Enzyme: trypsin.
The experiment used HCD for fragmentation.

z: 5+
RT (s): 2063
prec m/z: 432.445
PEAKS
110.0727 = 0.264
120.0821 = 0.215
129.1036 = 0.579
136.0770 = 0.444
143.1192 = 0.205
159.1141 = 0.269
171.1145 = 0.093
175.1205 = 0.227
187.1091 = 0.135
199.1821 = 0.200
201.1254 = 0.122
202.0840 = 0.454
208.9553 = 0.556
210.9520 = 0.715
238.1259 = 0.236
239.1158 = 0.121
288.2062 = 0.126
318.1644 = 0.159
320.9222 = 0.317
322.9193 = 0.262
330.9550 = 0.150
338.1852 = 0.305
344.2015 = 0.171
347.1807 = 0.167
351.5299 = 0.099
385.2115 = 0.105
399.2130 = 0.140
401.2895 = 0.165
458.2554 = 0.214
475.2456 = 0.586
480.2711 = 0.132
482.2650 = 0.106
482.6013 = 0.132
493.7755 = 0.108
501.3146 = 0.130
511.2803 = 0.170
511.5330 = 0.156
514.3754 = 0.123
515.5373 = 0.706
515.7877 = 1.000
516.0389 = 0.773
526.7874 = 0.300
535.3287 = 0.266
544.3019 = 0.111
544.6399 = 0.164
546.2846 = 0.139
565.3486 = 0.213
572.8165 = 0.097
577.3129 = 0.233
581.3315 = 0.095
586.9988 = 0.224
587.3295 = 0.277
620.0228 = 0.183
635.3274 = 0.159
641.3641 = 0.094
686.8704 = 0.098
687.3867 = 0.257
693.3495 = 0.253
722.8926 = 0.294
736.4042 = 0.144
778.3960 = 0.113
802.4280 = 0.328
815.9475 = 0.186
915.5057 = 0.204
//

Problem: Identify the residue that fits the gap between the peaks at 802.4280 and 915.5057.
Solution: The separation is 113.0777, consistent with leucine or isoleucine (L/I) at residue mass 113.0841.

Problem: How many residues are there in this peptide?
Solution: Number of residues: 18.

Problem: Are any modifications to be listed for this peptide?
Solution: No modifications to list.

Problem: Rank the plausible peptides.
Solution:
1) VSNVKSVYKTHIDVIHYR | 99%

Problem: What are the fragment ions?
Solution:
imm(H) 110.07
imm(Y) 136.08
a2 159.11
y1 175.12
b2 187.11
y3^2+ 238.13
y2 338.19
y5^2+ 344.20
y8^3+ 351.53
y9^3+ 385.21
y7^2+ 458.26
y3 475.25
y11^3+ 482.27
y11^3+ isotope 482.60
y8^2+ 526.79
y13^3+ 544.30
y13^3+ isotope 544.64
y9^2+ 577.31
y14^3+ 587.00
y14^3+ isotope 587.33
y15^3+ 620.02
y10^2+ 641.36
y11^2+ 722.89
b13^2+ 736.40
y6 802.43
y13^2+ 815.95
y7 915.51

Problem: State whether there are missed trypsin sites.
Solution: 2 found, after K5 and K9.

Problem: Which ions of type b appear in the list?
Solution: b2 and b13.

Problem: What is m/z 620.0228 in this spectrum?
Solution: Identity of m/z 620.0228: y15^3+ - the last 15 residues (VKSVYKTHIDVIHYR), charge 3+.